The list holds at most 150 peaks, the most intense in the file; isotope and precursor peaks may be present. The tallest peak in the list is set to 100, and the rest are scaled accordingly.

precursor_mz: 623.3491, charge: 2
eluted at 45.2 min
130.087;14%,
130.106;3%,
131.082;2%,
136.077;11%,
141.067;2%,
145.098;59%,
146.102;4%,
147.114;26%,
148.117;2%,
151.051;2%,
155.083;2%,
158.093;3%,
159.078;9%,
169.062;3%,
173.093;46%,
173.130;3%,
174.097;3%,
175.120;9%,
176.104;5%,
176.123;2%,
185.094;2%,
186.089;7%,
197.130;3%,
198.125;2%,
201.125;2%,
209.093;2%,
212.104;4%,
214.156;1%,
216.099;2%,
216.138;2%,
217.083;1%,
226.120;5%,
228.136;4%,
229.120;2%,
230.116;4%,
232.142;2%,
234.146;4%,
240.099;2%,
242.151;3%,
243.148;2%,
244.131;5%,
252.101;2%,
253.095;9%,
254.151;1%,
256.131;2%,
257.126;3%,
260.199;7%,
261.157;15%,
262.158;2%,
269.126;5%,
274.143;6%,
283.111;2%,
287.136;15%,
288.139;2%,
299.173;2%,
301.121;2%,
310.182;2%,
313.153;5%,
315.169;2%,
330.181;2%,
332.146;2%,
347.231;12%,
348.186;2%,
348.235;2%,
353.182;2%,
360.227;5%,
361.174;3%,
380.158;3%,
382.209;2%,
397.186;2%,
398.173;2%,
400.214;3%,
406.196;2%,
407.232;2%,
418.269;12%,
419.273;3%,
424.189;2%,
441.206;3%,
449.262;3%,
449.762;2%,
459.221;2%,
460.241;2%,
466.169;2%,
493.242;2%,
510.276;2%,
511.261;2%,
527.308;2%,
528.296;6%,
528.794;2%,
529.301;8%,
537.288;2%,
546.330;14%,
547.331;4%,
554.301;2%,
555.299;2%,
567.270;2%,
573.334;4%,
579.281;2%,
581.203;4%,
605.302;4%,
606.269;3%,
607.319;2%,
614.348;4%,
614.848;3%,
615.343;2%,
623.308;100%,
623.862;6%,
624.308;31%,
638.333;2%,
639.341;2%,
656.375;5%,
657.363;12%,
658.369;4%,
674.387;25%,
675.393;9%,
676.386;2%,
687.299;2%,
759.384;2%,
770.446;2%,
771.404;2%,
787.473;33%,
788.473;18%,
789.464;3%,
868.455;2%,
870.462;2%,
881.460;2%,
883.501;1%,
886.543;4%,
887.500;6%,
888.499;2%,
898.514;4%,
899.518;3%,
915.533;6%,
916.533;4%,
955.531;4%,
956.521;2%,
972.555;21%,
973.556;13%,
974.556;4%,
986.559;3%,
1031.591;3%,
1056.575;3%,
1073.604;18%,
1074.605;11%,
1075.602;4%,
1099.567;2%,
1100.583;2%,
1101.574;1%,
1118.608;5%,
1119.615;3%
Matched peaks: 130.09 [y1-NH3+]; 131.08 [TG-CO internal]; 141.07 [TG-H2O internal]; 145.10 [a2+]; 146.10 [a2+ isotope]; 147.11 [y1+]; 148.12 [y1+ isotope]; 155.08 [b2-H2O+]; 158.09 [GQ-CO internal]; 159.08 [TG internal]; 173.09 [b2+]; 173.13 [SL-CO internal]; 174.10 [b2+ isotope]; 186.09 [GQ internal]; 201.13 [SL internal]; 212.10 [ATG-H2O internal]; 214.16 [QL-CO internal]; 230.12 [ATG internal]; 242.15 [QL internal]; 256.13 [b3-H2O+]; 257.13 [QQ internal]; 260.20 [y2+]; 269.13 [TGQ-H2O internal]; 274.14 [b3+]; 287.14 [TGQ internal]; 288.14 [TGQ internal isotope]; 299.17 [GQL internal]; 313.15 [b4-H2O+]; 347.23 [y3+]; 348.24 [y3+ isotope]; 418.27 [y4+]; 419.27 [y4+ isotope]; 449.26 [y8-H2O++]; 449.76 [y8-H2O++ isotope]; 459.22 [b5+]; 528.30 [y10-H2O++]; 528.79 [y10-H2O++ isotope]; 529.30 [y5-NH3+]; 546.33 [y5+]; 547.33 [y5+ isotope]; 554.30 [b6-H2O+]; 614.35 [prec-H2O++]; 614.85 [prec-H2O++ isotope]; 656.38 [y6-H2O+]; 657.36 [y6-NH3+]; 658.37 [y6-NH3+ isotope]; 674.39 [y6+]; 675.39 [y6+ isotope]; 770.45 [y7-NH3+]; 787.47 [y7+]; 788.47 [y7+ isotope]; 881.46 [b9-H2O+]; 898.51 [y8-NH3+]; 899.52 [y8-NH3+ isotope]; 915.53 [y8+]; 916.53 [y8+ isotope]; 955.53 [y9-NH3+]; 972.56 [y9+]; 973.56 [y9+ isotope]; 974.56 [y9+ 2nd isotope]; 1056.58 [y10-NH3+]; 1073.60 [y10+]; 1074.61 [y10+ isotope]; 1075.60 [y10+ 2nd isotope]
Top hit: TATGQLQQASLK
P(correct): 99%
Monoisotopic mass: 1244.6725 Da
Precursor mass error: +9.0 ppm
Matched intensity: 58%
Protein's organism: Bombyx mori
Measured neutral mass: 1244.684 Da

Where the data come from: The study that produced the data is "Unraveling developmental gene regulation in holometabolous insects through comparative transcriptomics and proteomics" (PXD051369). Species: Bombyx mori. Sample conditions: material: whole animal; time: egg, freshly laid (white); stage: egg. The protease used was trypsin. Measured on Orbitrap Exploris 480 (HCD).